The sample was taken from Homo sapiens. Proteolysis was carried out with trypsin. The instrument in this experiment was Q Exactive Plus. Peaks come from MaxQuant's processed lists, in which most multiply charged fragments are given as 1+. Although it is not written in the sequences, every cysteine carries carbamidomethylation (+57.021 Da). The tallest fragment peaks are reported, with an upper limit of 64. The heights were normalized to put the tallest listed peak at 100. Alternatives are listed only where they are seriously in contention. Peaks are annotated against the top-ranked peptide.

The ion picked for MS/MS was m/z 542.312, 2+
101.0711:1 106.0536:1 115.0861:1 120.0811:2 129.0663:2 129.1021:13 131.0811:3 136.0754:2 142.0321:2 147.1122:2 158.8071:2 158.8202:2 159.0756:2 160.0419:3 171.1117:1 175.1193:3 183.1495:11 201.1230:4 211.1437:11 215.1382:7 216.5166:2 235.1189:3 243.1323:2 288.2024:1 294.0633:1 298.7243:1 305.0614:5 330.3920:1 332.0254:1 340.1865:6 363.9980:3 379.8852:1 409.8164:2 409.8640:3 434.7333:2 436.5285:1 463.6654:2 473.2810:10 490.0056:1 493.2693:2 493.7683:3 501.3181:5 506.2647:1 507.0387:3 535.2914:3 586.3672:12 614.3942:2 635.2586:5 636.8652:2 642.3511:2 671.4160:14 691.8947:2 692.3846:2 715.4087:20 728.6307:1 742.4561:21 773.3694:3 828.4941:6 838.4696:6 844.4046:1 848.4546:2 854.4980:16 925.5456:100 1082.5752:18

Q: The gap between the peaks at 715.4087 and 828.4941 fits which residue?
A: The gap comes to 113.0854. The residue that fits is leucine or isoleucine (L/I), residue mass 113.0841.

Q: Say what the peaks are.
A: 925.5456 y8+, 715.4087 y6+, 586.3672 y5+, 183.1495 PL-CO internal, 211.1437 PL internal, 473.2810 y4+, 215.1382 LE-CO internal, 340.1865 PLE internal, 828.4941 y7+, 131.0811 a2+, 175.1193 y1+, 159.0756 b2+, 243.1323 LE internal, 101.0711 imm(Q), 171.1117 IG internal

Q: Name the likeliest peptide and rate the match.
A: SAPLEIGLQR [secure, 99%]

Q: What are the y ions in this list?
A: y1, y4, y5, y6, y7 and y8.

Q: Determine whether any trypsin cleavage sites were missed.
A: The peptide contains none.